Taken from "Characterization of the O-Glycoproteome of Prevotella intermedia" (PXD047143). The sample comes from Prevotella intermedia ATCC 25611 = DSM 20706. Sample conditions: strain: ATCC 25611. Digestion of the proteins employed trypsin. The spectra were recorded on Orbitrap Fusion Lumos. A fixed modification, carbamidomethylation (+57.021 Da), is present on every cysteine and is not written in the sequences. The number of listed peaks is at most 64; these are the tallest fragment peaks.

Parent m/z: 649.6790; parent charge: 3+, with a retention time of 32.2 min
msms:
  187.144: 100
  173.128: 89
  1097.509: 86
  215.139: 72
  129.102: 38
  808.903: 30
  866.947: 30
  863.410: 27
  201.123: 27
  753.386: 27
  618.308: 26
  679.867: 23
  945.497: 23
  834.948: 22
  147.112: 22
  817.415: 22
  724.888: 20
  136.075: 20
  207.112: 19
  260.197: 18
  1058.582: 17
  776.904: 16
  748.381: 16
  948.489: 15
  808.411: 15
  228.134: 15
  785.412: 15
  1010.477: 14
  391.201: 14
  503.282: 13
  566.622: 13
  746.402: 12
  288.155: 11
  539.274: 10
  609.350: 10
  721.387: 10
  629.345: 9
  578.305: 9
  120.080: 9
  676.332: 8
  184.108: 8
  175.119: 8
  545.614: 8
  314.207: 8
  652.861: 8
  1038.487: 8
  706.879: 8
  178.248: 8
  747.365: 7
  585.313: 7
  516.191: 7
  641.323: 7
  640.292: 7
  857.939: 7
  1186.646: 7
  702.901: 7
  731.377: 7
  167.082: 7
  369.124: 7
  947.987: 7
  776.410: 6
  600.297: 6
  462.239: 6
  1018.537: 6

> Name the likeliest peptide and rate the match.
1. TLVQM(ox)TAQLAQKDNELK: 0.99

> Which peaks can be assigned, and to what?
[(147.112, "y1+"), (260.197, "y2+"), (503.282, "y4+"), (618.308, "y5+"), (746.402, "y6+"), (945.497, "y8+"), (1058.582, "y9+"), (1186.646, "y10+"), (629.345, "y11++"), (679.867, "y12++"), (753.386, "y13++"), (817.415, "y14++"), (866.947, "y15++"), (578.305, "y15+++"), (215.139, "b2+"), (314.207, "b3+"), (129.102, "y1-H2O+"), (600.297, "y5-H2O+"), (585.313, "y10-NH3++"), (721.387, "y13-CH4SO++"), (785.412, "y14-CH4SO++"), (808.411, "y14-H2O++"), (808.903, "y14-NH3++"), (834.948, "y15-CH4SO++"), (857.939, "y15-H2O++"), (187.144, "a2+"), (228.134, "internal-VQ")]
Probably mixed in: TVSFDGTNSLEK, 2+, precursor 649.31. Ions: b2+ 201.123, b3+ 288.155, y7+ 748.381, y8+ 863.410, y9+ 1010.477, y10+ 1097.509